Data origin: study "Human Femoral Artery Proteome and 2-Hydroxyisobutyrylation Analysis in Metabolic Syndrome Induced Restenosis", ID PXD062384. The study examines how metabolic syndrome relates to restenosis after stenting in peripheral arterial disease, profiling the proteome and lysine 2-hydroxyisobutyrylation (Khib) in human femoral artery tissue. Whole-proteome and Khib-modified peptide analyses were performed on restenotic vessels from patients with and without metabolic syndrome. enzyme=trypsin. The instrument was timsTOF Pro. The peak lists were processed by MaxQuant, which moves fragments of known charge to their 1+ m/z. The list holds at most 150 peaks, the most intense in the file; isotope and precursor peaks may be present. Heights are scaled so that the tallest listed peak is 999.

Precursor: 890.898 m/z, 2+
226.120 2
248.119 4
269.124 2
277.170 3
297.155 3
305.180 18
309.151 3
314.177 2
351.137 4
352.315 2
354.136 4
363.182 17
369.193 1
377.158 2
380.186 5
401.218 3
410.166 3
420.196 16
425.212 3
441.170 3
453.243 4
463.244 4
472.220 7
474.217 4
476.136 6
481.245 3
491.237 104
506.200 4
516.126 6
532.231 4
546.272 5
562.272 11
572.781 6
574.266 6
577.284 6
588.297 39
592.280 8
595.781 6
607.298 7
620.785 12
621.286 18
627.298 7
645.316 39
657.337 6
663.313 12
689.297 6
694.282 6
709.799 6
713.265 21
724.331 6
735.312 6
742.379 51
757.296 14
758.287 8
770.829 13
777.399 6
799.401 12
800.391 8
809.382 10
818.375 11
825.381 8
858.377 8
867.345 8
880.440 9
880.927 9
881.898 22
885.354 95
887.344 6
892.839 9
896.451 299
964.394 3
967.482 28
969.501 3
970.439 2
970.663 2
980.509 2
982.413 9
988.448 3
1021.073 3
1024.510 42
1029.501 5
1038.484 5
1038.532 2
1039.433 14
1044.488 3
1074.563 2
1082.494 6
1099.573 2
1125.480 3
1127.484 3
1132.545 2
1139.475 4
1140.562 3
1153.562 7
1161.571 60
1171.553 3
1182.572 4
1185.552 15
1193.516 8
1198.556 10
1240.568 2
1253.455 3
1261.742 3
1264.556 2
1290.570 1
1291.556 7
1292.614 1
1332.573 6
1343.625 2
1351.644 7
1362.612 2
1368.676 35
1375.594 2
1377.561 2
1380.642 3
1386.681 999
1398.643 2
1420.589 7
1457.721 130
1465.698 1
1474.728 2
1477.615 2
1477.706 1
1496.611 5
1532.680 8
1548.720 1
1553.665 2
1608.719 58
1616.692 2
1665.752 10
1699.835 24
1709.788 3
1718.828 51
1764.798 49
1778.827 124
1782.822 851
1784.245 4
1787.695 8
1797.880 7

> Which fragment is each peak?
226.120 internal-PQ, 297.155 internal-APQ, 305.180 y3, 363.182 internal-PQH, 474.217 y5-17, 491.237 internal-PQHGA, 572.781 y13-17^2, 588.297 y6, 645.316 y7, 742.379 y8, 757.296 b7, 799.401 y9, 867.345 b9-18, 881.898 precursor-18^2, 885.354 b9, 896.451 y10, 964.394 b10-18, 967.482 y11, 982.413 b10, 1024.510 y12, 1039.433 b11, 1161.571 y13, 1193.516 b13, 1290.570 b14, 1368.676 y15-18, 1386.681 y15, 1457.721 y16, 1608.719 y17, 1616.692 b18-18, 1709.788 y18

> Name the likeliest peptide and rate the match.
{"ATC[Trioxidation]APQHGAPGPGPADASK": "90%"}

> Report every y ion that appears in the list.
y3, y6, y7, y8, y9, y10, y11, y12, y13, y15, y16, y17 and y18.

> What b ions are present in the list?
b7, b9, b10, b11, b13 and b14.

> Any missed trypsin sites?
Missed sites: 0.